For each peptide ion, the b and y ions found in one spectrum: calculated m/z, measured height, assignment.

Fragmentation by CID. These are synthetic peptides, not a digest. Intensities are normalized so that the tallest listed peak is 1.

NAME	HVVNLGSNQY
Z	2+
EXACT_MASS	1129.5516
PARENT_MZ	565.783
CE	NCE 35
Mass,Abund,assignment
182.081,0.06,y1+
237.135,0.04,b2+
310.140,0.09,y2+
336.203,0.14,b3+
354.195,0.02,b7++
411.217,0.05,b8++
424.183,0.09,y3+
450.246,0.19,b4+
475.246,1.00,b9++
511.215,0.05,y4+
620.352,0.14,b6+
681.320,0.13,y6+
707.383,0.19,b7+
795.363,0.15,y7+
821.426,0.11,b8+
949.485,0.22,b9+

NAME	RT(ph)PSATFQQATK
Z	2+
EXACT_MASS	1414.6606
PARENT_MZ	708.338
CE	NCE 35
Mass,Abund,assignment
248.160,0.03,y2+
319.198,0.03,y3+
338.122,0.66,b2+
447.256,0.03,y4+
522.207,0.02,b4+
575.315,0.08,y5+
584.761,0.03,b10++
593.244,0.03,b5+
635.285,0.03,b11++
694.292,0.01,b6+
722.383,0.04,y6+
823.431,0.08,y7+
841.360,0.03,b7+
894.468,0.06,y8+
969.419,0.04,b8+
981.500,0.02,y9+
1078.553,1.00,y10+
1097.478,0.03,b9+
1168.515,0.05,b10+
1269.562,0.02,b11+

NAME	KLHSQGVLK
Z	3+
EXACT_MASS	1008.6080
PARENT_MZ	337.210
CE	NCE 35
Mass,Abund,assignment
130.602,0.07,y2++
147.113,0.07,y1+
260.197,0.06,y2+
297.672,0.04,b5++
316.192,0.15,y6++
326.182,1.00,b6++
375.716,0.04,b7++
379.245,0.04,b3+
384.722,0.02,y7++
416.287,0.15,y4+
432.259,0.15,b8++
441.264,0.17,y8++
466.277,0.04,b4+

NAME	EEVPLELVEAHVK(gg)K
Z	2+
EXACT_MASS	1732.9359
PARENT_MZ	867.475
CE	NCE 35
Mass,Abund,assignment
259.092,0.01,b2+
358.161,0.01,b3+
389.251,0.05,y2+
488.319,0.05,y3+
568.298,0.01,b5+
583.830,0.03,y9++
625.378,0.10,y4+
688.898,1.00,y11++
696.415,0.12,y5+
697.340,0.05,b6+
738.433,0.18,y12++
794.422,0.03,b13++
802.954,0.02,y13++
810.424,0.14,b7+
825.458,0.15,y6+
909.493,0.03,b8+
924.526,0.14,y7+
1037.610,0.13,y8+
1038.535,0.07,b9+
1109.573,0.02,b10+
1166.653,0.07,y9+
1246.631,0.02,b11+
1279.737,0.01,y10+
1345.700,0.04,b12+
1376.790,0.14,y11+
1587.838,0.01,b13+

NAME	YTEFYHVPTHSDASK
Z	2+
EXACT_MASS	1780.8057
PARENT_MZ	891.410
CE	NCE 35
Mass,Abund,assignment
305.182,0.02,y3+
420.209,0.02,y4+
507.241,0.04,y5+
539.767,0.03,y10++
541.229,0.03,b4+
621.299,0.01,y11++
644.300,0.03,y6+
694.833,0.08,y12++
704.293,0.02,b5+
739.323,0.06,b12++
745.348,0.02,y7+
759.355,0.08,y13++
774.841,0.07,b13++
809.878,0.11,y14++
818.357,0.08,b14++
841.352,0.21,b6+
842.400,1.00,y8+
940.420,0.60,b7+
941.469,0.45,y9+
1037.473,0.02,b8+
1078.528,0.23,y10+
1138.520,0.01,b9+
1241.591,0.08,y11+
1275.579,0.05,b10+
1388.659,0.02,y12+
1477.638,0.07,b12+
1548.675,0.02,b13+

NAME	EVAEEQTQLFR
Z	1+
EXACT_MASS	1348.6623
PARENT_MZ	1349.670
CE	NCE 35
Mass,Abund,assignment
435.271,0.08,y3+
558.241,0.03,b5+
563.330,0.07,y4+
664.378,0.10,y5+
787.347,0.03,b7+
792.436,0.69,y6+
915.405,0.06,b8+
921.479,1.00,y7+
1028.490,0.08,b9+
1050.521,0.09,y8+
1121.559,0.14,y9+
1175.558,0.05,b10+
1220.627,0.72,y10+

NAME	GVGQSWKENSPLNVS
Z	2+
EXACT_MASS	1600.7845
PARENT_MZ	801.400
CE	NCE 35
Mass,Abund,assignment
319.161,0.02,y3+
429.209,0.03,b5+
529.298,0.11,y5+
537.254,0.01,b10++
585.781,0.01,b11++
587.299,0.03,y10++
615.289,0.05,b6+
616.330,0.04,y6+
642.323,0.04,b12++
694.844,0.04,y12++
699.344,0.24,b13++
723.355,0.04,y13++
730.373,0.05,y7+
743.383,0.12,b7+
748.878,1.00,b14++
772.889,0.10,y14++
859.416,0.02,y8+
872.426,0.02,b8+
986.469,0.08,b9+
987.511,0.04,y9+
1073.501,0.17,b10+
1173.590,0.02,y10+
1283.638,0.05,b12+

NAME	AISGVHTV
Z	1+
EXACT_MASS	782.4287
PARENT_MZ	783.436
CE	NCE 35
Mass,Abund,assignment
329.182,0.01,b4+
356.193,0.43,y3+
428.250,0.05,b5+
455.261,0.03,y4+
512.283,0.09,y5+
565.309,0.80,b6+
599.315,0.37,y6+
666.357,1.00,b7+
712.399,0.02,y7+

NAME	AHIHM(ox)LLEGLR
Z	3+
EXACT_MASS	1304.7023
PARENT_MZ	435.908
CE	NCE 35
Mass,Abund,assignment
175.119,0.07,y1+
209.103,0.18,b2+
230.127,0.04,b4++
288.203,0.03,y2+
294.179,0.04,y5++
303.644,0.33,b5++
322.187,0.08,b3+
345.224,0.34,y3+
350.721,0.03,y6++
360.187,0.82,b6++
416.729,0.68,b7++
424.239,0.29,y7++
459.246,0.18,b4+
474.267,1.00,y4+
481.250,0.30,b8++
492.768,0.14,y8++
509.761,0.04,b9++
549.310,0.58,y9++
587.351,0.49,y5+
606.282,0.07,b5+
617.840,0.03,y10++
700.435,0.13,y6+
719.366,0.14,b6+
832.450,0.01,b7+
847.471,0.05,y7+

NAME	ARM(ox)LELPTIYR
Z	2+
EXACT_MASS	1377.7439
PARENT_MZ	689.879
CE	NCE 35
Mass,Abund,assignment
228.146,0.08,b2+
325.187,0.03,y5++
338.182,0.10,y2+
451.266,0.05,y3+
464.750,0.05,b8++
488.265,0.08,b4+
521.292,0.05,b9++
552.314,0.10,y4+
576.310,0.18,y9++
602.823,0.08,b10++
617.308,0.41,b5+
649.367,1.00,y5+
654.361,0.15,y10++
730.392,0.21,b6+
762.451,0.82,y6+
891.493,0.23,y7+
928.492,0.08,b8+
1004.578,0.18,y8+
1041.576,0.10,b9+
1151.613,0.18,y9+
1204.639,0.15,b10+

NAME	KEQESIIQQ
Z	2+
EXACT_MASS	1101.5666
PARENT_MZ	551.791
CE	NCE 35
Mass,Abund,assignment
258.145,0.04,b2+
358.185,0.05,b6++
386.203,0.12,b3+
388.219,0.36,y3+
478.756,0.03,b8++
501.303,0.12,y4+
515.246,0.29,b4+
588.335,0.16,y5+
602.278,0.17,b5+
715.362,1.00,b6+
717.378,0.09,y6+
845.436,0.05,y7+
956.505,0.03,b8+

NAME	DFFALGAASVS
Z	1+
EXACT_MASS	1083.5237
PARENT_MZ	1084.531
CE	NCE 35
Mass,Abund,assignment
722.351,0.17,b7+
793.388,1.00,b8+
880.420,0.39,b9+
979.488,0.78,b10+

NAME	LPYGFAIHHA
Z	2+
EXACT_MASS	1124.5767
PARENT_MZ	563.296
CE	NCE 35
Mass,Abund,assignment
211.144,0.06,b2+
227.114,0.09,y2+
274.651,0.03,y5++
348.185,0.02,y6++
364.173,0.09,y3+
374.207,0.16,b3+
376.696,0.04,y7++
431.229,0.06,b4+
450.242,0.07,b8++
458.227,0.30,y8++
477.257,0.10,y4+
506.754,1.00,y9++
518.772,0.63,b9++
548.294,0.18,y5+
578.297,0.04,b5+
649.334,0.09,b6+
695.362,0.11,y6+
752.384,0.23,y7+
762.419,0.05,b7+
899.477,0.18,b8+
915.447,0.21,y8+
1012.500,0.02,y9+

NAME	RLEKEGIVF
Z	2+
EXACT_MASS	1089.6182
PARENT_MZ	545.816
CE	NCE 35
Mass,Abund,assignment
265.155,0.28,y2+
270.192,0.16,b2+
328.690,0.08,b5++
357.201,0.08,b6++
378.239,0.16,y3+
399.235,0.48,b3+
413.743,0.56,b7++
463.277,1.00,b8++
467.766,0.08,y8++
527.330,0.88,b4+
656.373,0.28,b5+
692.398,0.04,y6+
713.394,0.08,b6+
826.478,0.64,b7+
925.547,0.04,b8+